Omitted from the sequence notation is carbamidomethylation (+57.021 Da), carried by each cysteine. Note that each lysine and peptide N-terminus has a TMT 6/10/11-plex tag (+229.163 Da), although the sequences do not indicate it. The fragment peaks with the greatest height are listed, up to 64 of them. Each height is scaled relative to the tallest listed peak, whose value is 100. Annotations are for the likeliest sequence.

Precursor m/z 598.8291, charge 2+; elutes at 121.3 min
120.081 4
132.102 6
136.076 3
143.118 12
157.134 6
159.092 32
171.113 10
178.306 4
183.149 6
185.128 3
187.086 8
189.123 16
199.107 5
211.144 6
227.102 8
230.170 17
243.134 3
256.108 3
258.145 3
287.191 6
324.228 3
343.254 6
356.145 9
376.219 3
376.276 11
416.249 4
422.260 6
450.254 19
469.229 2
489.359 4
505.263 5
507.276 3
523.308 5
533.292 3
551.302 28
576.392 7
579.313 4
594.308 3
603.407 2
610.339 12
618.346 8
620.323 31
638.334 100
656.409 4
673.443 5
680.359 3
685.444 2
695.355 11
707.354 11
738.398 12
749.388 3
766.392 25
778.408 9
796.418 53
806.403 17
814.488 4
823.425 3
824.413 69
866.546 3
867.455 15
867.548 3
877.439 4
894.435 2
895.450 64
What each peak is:
- y1, 132.102
- y2, 189.123
- b1, 287.191
- b2, 450.254
- b3, 551.302
- b4, 638.334
- b5, 824.413
- b6, 895.450
- y2-H2O, 171.113
- b3-H2O, 533.292
- b4-H2O, 620.323
- b5-H2O, 806.403
- b6-H2O, 877.439
- a2, 422.260
- a3, 523.308
- a4, 610.339
- a5, 796.418
- a6, 867.455
- int AI-CO, 157.134
- int AI, 185.128
- imm Y, 136.076
- imm W, 159.092
- intact tag, 230.170
Peptide call: GYTSWAIGL 99%
Molecular formula: C54[13C]4H86N11[15N]O15
Error: -0.3 ppm
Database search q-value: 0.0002
Order not fixed by the main ion series: none

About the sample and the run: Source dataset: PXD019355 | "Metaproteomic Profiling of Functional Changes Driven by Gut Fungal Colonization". Sample: Mus musculus. Recorded for this sample: material: jejunal tissue. Protein digestion was performed with trypsin. How were the spectra acquired? On Orbitrap Fusion Lumos, using HCD.